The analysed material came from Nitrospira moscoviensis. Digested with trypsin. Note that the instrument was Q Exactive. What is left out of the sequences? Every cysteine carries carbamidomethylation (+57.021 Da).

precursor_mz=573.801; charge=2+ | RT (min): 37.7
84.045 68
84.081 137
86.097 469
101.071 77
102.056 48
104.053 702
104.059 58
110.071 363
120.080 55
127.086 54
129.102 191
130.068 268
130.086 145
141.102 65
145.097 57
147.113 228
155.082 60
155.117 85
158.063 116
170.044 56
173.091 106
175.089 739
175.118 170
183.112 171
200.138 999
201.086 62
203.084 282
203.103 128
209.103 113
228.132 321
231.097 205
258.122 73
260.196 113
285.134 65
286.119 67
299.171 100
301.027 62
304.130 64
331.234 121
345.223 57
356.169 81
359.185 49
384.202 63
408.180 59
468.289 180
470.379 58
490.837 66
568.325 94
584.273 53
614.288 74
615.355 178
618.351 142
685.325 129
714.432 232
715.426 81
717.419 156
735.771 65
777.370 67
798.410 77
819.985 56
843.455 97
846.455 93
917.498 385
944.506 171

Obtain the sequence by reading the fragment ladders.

Neutral mass 1145.587 Da (precursor m/z 573.801, 2+).

Beginning at water plus a proton (19.018), read the y ions from the C-terminus:
y1 147.113: +128.095 = K
y2 260.196: +113.083 = L/I
y3 331.234: +71.038 = A
y4 468.289: +137.055 = H
y5 615.355: +147.066 = F
y6 714.432: +99.077 = V
y8 944.506: +230.074 = a gap consistent with E + T
Delta (MH+ - last y): 202.09 = a gap consistent with A + M, or T + T

Start at 1.007 (a proton) and follow the b series from the N-terminus:
b2 203.084: +202.077 = a gap consistent with A + M, or D + S, or T + T
b3 304.130: +101.046 = T

From b 304.130, y 714.432 and the neutral mass: 129.04 = E

Partial sequence: <gap 202.077>TEVFHALK. L = Leu or Ile.

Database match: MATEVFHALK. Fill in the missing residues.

202.077 Da is MA, whose residues add up to 202.078.
The peptide's calculated mass is 1145.590 Da.

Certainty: firm
Peak assignments:
147.113  y1
260.196  y2
331.234  y3
468.289  y4
615.355  y5
714.432  y6
944.506  y8
203.084  b2
304.130  b3
129.102  y1-H2O
130.086  y1-NH3
286.119  b3-H2O
175.089  a2
145.097  internal AT-CO
155.082  internal AT-H2O
173.091  internal AT
203.103  internal TE-CO
209.103  internal HA
231.097  internal TE
285.134  internal FH
356.169  internal FHA
384.202  internal VFH
84.045  immonium E-H2O
84.081  immonium K-NH3
86.097  immonium L/I
102.056  immonium E
104.053  immonium M
110.071  immonium H
120.080  immonium F
Looks chimeric with: NIAEVTTAVAR, 2+, precursor 572.82. Ions: y1 175.118, b2 228.132, b3 299.171, y3 345.223, y6 618.351, y7 717.419, y9 917.498